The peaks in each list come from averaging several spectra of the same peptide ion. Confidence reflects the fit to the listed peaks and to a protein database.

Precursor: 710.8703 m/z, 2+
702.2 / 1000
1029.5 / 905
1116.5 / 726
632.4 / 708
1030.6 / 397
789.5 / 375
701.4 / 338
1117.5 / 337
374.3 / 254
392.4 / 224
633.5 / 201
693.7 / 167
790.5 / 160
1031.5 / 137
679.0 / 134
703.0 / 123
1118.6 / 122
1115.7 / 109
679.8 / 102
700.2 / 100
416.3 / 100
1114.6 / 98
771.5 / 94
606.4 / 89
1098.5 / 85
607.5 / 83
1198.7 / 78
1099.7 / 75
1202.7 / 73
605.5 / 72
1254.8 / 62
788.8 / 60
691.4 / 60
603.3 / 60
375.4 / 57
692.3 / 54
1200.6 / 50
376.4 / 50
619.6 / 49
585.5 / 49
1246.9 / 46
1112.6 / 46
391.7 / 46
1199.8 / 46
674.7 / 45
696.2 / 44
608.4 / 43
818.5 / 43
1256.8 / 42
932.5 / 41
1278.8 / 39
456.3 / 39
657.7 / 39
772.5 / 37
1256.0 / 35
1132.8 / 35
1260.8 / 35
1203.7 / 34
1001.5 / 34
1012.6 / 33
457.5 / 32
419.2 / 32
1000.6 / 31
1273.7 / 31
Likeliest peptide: (+304.21)-SPNADSEQIR
How sure: confident
Modifications: an iTRAQ 8-plex tag on the N-terminus; Elemental formula: C51[13C]7H97N18[15N]O22; Matched intensity: 64%; Organism: Arabidopsis thaliana; Order taken from the database: S6-E7, Q8-R10
Fragment assignments:
mz,ion
416.3,y3
632.4,y5
374.3,y6 2+
818.5,y7
932.5,y8
1029.5,y9
392.4,b1
603.3,b3
789.5,b5
1012.6,y9-NH3
585.5,b3-H2O
771.5,b5-H2O
1116.5,b8-NH3
702.2,precursor-H2O 2+
633.5,y5 iso1
790.5,b5 iso1
1030.6,y9 iso1
1117.5,b8-NH3 iso1

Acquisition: Species: Arabidopsis thaliana. Method used for fragmentation: CID. Fragments were measured at unit resolution, so match them within 0.5 m/z.